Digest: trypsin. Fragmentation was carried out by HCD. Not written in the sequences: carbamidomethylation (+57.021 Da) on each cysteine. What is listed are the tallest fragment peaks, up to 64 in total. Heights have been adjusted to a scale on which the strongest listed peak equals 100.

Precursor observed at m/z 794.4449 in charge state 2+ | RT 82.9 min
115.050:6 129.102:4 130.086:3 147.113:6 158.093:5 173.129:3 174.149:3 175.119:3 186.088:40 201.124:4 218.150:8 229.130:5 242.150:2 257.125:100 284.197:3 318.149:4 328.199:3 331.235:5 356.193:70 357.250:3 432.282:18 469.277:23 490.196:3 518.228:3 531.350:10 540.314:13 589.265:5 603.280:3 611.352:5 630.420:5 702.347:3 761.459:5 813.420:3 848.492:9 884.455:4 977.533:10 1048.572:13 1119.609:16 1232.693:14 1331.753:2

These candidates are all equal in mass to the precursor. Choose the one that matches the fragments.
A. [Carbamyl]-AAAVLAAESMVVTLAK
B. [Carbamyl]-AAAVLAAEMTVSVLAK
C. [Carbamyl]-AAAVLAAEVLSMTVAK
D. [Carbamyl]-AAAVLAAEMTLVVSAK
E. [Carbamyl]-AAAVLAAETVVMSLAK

Best fit: A
b and y ions that find a matching peak: 20 for A, 16 for B, 15 for C, 15 for D and 16 for E.

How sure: 99%
Peak annotations:
b(3)+: 257.125
b(4)+: 356.193
b(2)+: 186.088
b(5)+: 469.277
y(4)+: 432.282
y(11)+: 1119.609
y(12)+: 1232.693
b(6)+: 540.314
y(10)+: 1048.572
y(9)+: 977.533
y(5)+: 531.350
y(8)+: 848.492
y(2)+: 218.150
b(1)+: 115.050
y(1)+: 147.113
a(3)+: 229.130
y(3)+: 331.235
y(6)+: 630.420
b(7)+: 611.352
y(7)+: 761.459
a(2)+: 158.093
y(2)-NH3+: 201.124
int(SMV): 318.149
y(1)-H2O+: 129.102
int(AVL): 284.197
y(1)-NH3+: 130.086
a(4)+: 328.199
y(13)+: 1331.753
int(AAV): 242.150